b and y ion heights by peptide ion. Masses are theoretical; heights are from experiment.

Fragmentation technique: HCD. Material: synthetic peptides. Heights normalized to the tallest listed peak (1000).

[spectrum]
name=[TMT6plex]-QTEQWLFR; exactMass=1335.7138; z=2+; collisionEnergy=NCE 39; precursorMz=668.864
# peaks
175.119: 940 = y1; 322.187: 180 = y2; 358.229: 450 = b1;
435.271: 90 = y3; 459.276: 180 = b2; 588.319: 460 = b3;
621.351: 90 = y4; 716.378: 1000 = b4; 749.409: 220 = y5;
878.452: 70 = y6; 902.457: 410 = b5; 979.500: 210 = y7;
1015.541: 170 = b6; 1162.609: 120 = b7

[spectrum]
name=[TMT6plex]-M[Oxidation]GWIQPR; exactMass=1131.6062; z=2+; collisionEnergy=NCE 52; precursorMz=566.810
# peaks
175.119: 617 = y1; 272.172: 1000 = y2; 377.206: 62 = b1;
400.230: 123 = y3; 434.227: 136 = b2; 513.314: 185 = y4;
620.306: 86 = b3; 699.394: 62 = y5; 756.415: 506 = y6

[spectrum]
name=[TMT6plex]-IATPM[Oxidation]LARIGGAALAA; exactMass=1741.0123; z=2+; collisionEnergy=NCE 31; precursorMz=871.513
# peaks
161.092: 30 = y2; 274.176: 10 = y3; 343.254: 440 = b1;
414.291: 330 = b2; 515.339: 430 = b3; 550.328: 20 = b8^2;
699.410: 10 = b12^2; 734.929: 50 = b13^2; 791.471: 90 = b14^2;
799.478: 10 = y9; 826.990: 80 = b15^2; 870.516: 20 = y10;
872.511: 1000 = b6; 983.600: 10 = y11; 1227.688: 50 = y13;
1328.735: 20 = y14; 1399.773: 30 = y15

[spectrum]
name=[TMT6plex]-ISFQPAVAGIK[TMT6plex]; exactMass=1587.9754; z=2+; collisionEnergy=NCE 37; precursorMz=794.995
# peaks
343.254: 890 = b1; 376.276: 1000 = y1; 430.286: 810 = b2;
442.792: 10 = y7^2; 489.360: 200 = y2; 546.381: 640 = y3;
577.355: 560 = b3; 617.418: 640 = y4; 705.413: 900 = b4;
716.487: 200 = y5; 787.524: 100 = y6; 802.466: 40 = b5;
873.503: 210 = b6; 884.577: 800 = y7; 972.572: 150 = b7;
1012.635: 60 = y8; 1043.609: 90 = b8; 1100.630: 80 = b9;
1159.704: 50 = y9; 1213.714: 40 = b10; 1246.736: 120 = y10

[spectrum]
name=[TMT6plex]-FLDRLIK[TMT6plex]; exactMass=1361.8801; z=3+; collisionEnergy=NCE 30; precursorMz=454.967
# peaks
376.276: 700 = y1; 379.776: 1000 = y4^2; 381.229: 400 = b4^2;
489.360: 400 = y2; 490.323: 200 = b2; 602.444: 300 = y3;
605.350: 700 = b3

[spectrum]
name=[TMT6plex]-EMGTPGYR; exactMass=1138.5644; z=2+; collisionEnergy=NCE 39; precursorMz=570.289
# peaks
175.119: 1000 = y1; 338.182: 40 = y2; 359.213: 490 = b1;
395.204: 20 = y3; 490.253: 120 = b2; 492.257: 300 = y4;
547.275: 190 = b3; 593.304: 30 = y5; 648.322: 520 = b4;
650.326: 350 = y6; 781.366: 140 = y7; 802.397: 190 = b6